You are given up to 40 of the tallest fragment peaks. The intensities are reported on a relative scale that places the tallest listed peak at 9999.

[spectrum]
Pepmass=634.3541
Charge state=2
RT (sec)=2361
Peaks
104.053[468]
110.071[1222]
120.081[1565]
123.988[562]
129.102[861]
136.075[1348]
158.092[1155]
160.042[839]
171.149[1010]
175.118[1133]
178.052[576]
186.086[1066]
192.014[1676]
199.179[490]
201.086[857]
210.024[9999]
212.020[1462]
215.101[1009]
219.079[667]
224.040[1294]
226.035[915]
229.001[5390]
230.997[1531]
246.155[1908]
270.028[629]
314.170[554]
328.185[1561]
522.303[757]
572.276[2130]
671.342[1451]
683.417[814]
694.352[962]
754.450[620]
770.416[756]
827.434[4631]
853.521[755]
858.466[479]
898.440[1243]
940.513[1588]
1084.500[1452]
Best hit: VDIIGVVPNDAR
Certainty: very strong
Modifications: none; Formula: C55H94N16O18; Calculated mass: 1266.6932 Da; Precursor mass error: +0.4 ppm; Intensity explained: 29%; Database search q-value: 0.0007; Order not shown by the fragments: V1-D2, P8-D10
Labelled peaks:
158.092	y1-NH3
175.118	y1
215.101	b2
246.155	y2
328.185	b3
572.276	y5
671.342	y6
770.416	y7
827.434	y8
940.513	y9
Probable co-eluting peptide: NAGEGFGDFTVR [z=2] - b2 186.086, y4 522.303, y6 694.352, y8 898.440, y10 1084.500

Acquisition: The protease here was trypsin. Source instrument: Q Exactive HF.